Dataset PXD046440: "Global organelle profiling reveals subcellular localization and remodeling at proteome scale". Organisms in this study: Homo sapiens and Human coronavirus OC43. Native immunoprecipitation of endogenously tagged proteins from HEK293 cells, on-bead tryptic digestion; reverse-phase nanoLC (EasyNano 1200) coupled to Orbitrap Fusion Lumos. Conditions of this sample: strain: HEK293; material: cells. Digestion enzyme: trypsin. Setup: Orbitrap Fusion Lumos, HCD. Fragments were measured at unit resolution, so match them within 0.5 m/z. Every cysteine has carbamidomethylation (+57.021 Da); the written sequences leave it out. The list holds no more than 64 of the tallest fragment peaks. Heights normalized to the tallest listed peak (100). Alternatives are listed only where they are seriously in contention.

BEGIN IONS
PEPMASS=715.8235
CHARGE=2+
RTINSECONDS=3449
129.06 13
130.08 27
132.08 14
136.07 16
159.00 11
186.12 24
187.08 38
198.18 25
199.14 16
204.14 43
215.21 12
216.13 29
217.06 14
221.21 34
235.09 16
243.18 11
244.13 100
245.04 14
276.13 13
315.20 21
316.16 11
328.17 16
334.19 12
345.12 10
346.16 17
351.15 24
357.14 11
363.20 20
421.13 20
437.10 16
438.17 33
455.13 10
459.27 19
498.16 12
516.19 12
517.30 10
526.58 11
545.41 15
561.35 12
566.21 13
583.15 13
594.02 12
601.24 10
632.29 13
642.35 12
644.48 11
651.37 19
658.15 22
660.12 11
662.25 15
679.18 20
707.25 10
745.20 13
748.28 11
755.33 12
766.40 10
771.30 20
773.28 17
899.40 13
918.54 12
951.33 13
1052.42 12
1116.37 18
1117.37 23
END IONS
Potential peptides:
- GWAPTFLGYSM[Oxidation]QG, confident, 99%
Chemical formula: C66H91N15O19S
Matched intensity: 42%
Protein: Solute carrier family 25 member 3 (SLC25A3, Q00325)
Residues: 122-134
Precursor neutral mass: 1429.632 Da
Residues whose order the peaks leave open: G1-W2, P4-T5, Q12-G13
Explained peaks: 204.14 = y2, 351.15 = y3, 438.17 = y4, 601.24 = y5, 658.15 = y6, 771.30 = y7, 918.54 = y8, 1116.37 = y10, 244.13 = b2, 315.20 = b3, 186.12 = y2-H2O, 187.08 = y2-NH3, 421.13 = y4-NH3, 642.35 = b6-H2O, 755.33 = b7-H2O, 216.13 = a2, 632.29 = a6, 136.07 = imm(Y), 159.00 = imm(W)